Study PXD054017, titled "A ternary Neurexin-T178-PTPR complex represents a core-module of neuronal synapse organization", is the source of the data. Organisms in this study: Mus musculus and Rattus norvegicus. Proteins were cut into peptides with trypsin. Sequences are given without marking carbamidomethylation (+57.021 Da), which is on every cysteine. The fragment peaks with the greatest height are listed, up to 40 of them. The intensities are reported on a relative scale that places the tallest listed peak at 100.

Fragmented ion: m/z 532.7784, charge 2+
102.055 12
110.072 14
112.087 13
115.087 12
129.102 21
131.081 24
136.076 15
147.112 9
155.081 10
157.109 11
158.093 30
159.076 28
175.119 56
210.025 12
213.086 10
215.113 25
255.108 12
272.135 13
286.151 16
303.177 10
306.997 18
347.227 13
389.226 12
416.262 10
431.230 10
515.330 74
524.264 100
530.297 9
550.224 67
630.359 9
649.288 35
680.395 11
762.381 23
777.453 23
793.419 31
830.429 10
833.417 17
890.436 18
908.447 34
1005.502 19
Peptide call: RDYDVLAGR (confidence 0.99)
Modified residues: none
Formula: C45H73N15O15
Calculated mass: 1063.5411 Da
Bond coverage: 8 of 8
Measured neutral mass: 1063.542 Da
Residues the ladder does not order: none
Matched peaks:
524.264	parent-NH3^2
515.330	y(5)
550.224	b(4)
175.119	y(1)
649.288	b(5)
908.447	y(8)
793.419	y(7)
158.093	y(1)-NH3
215.113	y(2)-NH3
762.381	b(6)
890.436	b(8)
833.417	b(7)
286.151	y(3)-NH3
136.076	imm Y
112.087	imm R-NH3
272.135	b(2)
255.108	b(2)-NH3
157.109	y(1)-H2O
416.262	y(4)
303.177	y(3)
630.359	y(6)